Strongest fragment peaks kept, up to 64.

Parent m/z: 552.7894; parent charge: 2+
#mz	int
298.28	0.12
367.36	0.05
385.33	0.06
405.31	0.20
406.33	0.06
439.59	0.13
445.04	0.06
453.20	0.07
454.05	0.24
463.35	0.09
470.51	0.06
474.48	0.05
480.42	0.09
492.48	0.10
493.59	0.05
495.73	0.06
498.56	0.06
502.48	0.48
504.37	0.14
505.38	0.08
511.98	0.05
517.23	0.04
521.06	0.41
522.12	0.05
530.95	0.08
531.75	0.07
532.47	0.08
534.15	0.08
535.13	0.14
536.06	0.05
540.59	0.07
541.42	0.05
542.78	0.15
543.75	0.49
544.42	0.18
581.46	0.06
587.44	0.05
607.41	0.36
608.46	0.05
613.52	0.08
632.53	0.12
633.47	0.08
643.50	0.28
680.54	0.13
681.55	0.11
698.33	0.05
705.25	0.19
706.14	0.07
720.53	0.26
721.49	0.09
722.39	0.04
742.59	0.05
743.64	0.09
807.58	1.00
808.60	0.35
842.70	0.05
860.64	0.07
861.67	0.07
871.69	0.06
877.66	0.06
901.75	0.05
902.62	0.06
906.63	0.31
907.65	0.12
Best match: TPVSIDM(ox)LGR (99%)
Molecular formula: C46H81N13O16S
Monoisotopic mass: 1103.5645 Da
Precursor error: -0.2 ppm
Bond coverage: 6 of 9
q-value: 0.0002
Stretches of unproven order: M7-R10
Fragment matches:
- b3, 298.28
- b4-18, 367.36
- b4, 385.33
- y8(2+), 454.05
- y4-18, 474.48
- b5-18, 480.42
- y4, 492.48
- b5, 498.56
- y9(2+), 502.48
- prec-18(2+), 543.75
- y5, 607.41
- y5 iso1, 608.46
- b6, 613.52
- y6, 720.53
- y6 iso1, 721.49
- y7, 807.58
- y7 iso1, 808.60
- a9, 902.62
- y8, 906.63
- y8 iso1, 907.65

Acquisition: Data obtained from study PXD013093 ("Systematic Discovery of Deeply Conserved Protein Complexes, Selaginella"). The sample derives from Selaginella moellendorffii. The proteins were cleaved with trypsin. Instrument used: Orbitrap Fusion Lumos. Expect fragment mass errors of up to 0.5 m/z.